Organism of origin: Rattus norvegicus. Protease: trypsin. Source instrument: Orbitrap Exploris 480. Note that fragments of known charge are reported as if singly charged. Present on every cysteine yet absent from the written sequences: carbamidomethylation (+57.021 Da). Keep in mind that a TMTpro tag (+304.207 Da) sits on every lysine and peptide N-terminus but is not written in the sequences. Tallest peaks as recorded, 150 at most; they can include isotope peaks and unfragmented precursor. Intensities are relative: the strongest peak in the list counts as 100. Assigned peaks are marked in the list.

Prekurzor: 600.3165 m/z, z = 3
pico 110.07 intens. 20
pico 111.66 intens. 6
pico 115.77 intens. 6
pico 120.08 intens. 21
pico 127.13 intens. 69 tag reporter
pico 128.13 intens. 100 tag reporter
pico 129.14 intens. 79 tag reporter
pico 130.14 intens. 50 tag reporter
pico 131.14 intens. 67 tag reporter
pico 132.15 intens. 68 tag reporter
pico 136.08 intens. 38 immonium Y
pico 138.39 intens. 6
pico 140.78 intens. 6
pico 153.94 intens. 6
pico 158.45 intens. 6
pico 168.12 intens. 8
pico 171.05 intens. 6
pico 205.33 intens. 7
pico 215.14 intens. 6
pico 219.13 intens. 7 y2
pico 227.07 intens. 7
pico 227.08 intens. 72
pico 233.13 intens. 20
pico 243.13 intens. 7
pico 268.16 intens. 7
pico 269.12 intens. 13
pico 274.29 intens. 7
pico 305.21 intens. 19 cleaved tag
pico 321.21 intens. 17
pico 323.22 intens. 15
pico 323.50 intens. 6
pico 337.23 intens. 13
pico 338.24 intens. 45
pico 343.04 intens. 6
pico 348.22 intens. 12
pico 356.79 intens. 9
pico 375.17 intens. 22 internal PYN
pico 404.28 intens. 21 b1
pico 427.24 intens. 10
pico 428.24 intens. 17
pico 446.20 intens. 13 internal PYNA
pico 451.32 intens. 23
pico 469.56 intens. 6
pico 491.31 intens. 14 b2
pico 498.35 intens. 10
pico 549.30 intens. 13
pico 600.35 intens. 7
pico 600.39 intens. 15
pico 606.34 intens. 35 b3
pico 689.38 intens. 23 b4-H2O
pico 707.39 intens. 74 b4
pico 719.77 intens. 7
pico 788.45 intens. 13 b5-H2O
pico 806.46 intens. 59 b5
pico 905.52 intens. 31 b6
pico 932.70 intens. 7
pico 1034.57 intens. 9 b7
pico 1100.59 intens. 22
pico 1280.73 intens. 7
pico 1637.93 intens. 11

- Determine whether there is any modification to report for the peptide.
  No.

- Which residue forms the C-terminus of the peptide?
  Serine, symbol S.

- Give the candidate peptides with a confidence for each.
  1. VSDTVVEPYNATLS - 0.99

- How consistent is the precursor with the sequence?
  The calculated m/z comes out at 600.3180, for an error of -2.5 ppm.

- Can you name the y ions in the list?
  y2.